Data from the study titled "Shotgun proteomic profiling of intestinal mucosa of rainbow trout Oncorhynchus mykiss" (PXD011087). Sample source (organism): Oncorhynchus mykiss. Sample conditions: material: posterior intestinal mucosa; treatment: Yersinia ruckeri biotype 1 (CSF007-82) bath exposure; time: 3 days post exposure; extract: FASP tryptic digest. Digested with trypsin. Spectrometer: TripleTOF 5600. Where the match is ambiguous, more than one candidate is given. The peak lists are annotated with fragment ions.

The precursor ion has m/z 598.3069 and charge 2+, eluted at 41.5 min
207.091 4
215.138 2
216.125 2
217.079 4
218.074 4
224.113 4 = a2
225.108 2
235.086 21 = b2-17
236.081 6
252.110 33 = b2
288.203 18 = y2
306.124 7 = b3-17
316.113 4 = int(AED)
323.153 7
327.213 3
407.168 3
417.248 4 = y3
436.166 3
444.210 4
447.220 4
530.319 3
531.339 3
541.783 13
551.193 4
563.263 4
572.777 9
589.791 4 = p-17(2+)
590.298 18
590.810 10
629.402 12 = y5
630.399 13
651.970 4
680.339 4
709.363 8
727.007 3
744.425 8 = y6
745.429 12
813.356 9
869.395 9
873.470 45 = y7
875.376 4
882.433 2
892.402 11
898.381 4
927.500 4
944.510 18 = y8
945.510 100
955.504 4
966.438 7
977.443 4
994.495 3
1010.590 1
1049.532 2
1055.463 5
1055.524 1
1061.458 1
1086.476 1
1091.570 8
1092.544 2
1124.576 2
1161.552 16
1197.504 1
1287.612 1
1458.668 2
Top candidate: NHAEDVLELR, very high
PTMs: none | Formula: C50H82N16O18 | Theoretical neutral mass: 1194.5993 Da | Bonds covered: 6 of 9 | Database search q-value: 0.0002